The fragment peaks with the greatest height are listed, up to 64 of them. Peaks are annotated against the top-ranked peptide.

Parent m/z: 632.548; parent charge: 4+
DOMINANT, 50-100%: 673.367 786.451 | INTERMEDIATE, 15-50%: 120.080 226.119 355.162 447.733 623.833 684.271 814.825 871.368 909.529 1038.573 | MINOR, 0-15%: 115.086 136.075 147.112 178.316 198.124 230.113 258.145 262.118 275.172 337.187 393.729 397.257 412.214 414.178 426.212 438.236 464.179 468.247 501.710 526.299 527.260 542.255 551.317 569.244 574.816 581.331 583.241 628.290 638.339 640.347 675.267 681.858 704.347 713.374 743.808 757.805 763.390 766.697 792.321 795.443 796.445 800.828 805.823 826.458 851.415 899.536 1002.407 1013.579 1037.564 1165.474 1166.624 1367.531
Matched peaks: 120.08 is immonium F; 136.08 is immonium Y; 147.11 is y1; 230.11 is b2; 262.12 is internal FN; 337.19 is y5^2+; 393.73 is y6^2+; 397.26 is y3; 414.18 is internal FEH; 426.21 is b7^2+; 464.18 is internal SDFN; 501.71 is b8^2+; 526.30 is y4; 527.26 is internal IFEH; 583.24 is b9^2+; 628.29 is parent-17^4+; 638.34 is y10^2+; 673.37 is y5; 675.27 is b11-18^2+; 681.86 is y11^2+; 684.27 is b11^2+; 704.35 is b6; 757.81 is b12^2+; 763.39 is y12^2+; 766.70 is y18^3+; 786.45 is y6; 805.82 is b13-18^2+; 814.83 is b13^2+; 851.42 is b7; 871.37 is b14^2+; 899.54 is y7; 1002.41 is b8; 1013.58 is y8; 1165.47 is b9; 1367.53 is b11
Match: TQIHSHFC(triox)YSDFNLIFEHIK [high, 90%]
Modifications: trioxidation on C8 | Calculated monoisotopic mass: 2526.1638 Da | Intensity explained: 62% | Bond coverage: 14 of 19 | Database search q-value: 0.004 | Measured neutral mass: 2526.163 Da | Order not shown by the fragments: T1-Q2, I3-H6, H18-I19

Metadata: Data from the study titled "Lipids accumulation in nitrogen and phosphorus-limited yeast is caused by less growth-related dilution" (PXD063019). The study's record names Yarrowia lipolytica and Rhodotorula toruloides. The sample: strain: IFO0880; material: cells; method: label-free data-dependent acquisition, Orbitrap Fusion Lumos. Proteolysis was carried out with trypsin. The fragments were produced by HCD.